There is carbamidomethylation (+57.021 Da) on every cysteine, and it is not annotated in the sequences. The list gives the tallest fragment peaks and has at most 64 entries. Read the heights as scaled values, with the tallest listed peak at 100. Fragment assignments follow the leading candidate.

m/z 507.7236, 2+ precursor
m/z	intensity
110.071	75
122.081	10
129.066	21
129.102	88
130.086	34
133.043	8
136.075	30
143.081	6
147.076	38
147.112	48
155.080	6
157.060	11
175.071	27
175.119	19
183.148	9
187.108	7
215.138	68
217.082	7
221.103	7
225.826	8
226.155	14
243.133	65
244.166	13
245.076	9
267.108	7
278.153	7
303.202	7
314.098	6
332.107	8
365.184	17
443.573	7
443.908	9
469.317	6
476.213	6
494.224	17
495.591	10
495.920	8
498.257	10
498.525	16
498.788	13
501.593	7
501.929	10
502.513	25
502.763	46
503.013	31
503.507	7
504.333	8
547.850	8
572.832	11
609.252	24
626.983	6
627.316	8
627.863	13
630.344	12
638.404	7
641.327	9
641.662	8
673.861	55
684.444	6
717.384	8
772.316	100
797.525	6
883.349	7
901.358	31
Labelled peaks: 129.10 (y1-H2O), 130.09 (y1-NH3), 136.08 (imm(Y)), 147.11 (y1), 215.14 (a2), 243.13 (b2), 278.15 (y2), 314.10 (internal N(+0.98)ES-H2O), 332.11 (internal N(+0.98)ES), 365.18 (y3), 476.21 (y4-H2O), 494.22 (y4), 609.25 (y5), 772.32 (y6), 883.35 (y7-H2O), 901.36 (y7)
Rank 1: IEYN(+0.98)ESMK
Estimated probability: 0.99
PTMs: deamidation on N4
Formula: C43H67N9O17S
Calculated mass: 1013.4376 Da
Explained intensity: 45%
Bond coverage: 7 of 7
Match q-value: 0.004

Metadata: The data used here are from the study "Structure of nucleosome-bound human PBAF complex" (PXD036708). The sample was obtained from Homo sapiens. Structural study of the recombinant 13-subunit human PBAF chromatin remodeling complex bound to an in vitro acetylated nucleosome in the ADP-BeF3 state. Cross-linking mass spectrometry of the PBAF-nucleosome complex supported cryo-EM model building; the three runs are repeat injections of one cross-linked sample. Conditions of this sample: strain: Expi293F; material: purified recombinant PBAF complex bound to acetylated nucleosome; treatment: DSS cross-linking with ADP-BeF3. Proteolysis was carried out with trypsin. MS instrument: Q Exactive | fragmentation: HCD.